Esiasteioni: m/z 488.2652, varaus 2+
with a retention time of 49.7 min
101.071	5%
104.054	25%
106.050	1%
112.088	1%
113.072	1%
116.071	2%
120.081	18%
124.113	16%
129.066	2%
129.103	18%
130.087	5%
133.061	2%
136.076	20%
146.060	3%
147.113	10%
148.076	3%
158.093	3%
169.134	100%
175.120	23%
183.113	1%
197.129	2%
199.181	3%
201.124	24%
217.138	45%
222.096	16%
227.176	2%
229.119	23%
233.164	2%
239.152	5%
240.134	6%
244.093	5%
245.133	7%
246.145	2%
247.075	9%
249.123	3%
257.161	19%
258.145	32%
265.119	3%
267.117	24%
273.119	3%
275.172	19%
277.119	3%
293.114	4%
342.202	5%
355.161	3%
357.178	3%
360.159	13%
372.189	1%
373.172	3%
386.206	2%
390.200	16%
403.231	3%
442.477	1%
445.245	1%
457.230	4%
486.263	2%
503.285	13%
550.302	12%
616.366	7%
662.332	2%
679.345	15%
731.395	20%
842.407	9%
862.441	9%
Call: LMDILDQK
Match confidence: high, 99%
Modifications: none
Molecular formula: C42H74N10O14S
Explained intensity: 42%
Bond coverage: 7 of 7
Observed mass: 974.516 Da
Stretches of unproven order: none
Fragment assignments:
217.138,a2
258.145,y2-17
104.054,M immonium
731.395,y6
257.161,y2-18
275.172,y2
129.103,y1-18
390.200,y3
360.159,b3
503.285,y4
147.113,y1
862.441,y7
616.366,y5
245.133,b2
130.087,y1-17
342.202,int. DIL
101.071,Q immonium
457.230,int. DILD
357.178,int. LDQ
373.172,y3-17
486.263,y4-17
372.189,y3-18
Likely interfering peptide: MYEFLDR [z=2] - y1 175.120, y3 403.231, y4 550.302, y5 679.345, y6 842.407

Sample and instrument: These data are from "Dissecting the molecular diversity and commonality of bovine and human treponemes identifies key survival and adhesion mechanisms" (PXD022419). Protein cleavage by trypsin. MS instrument: Q Exactive.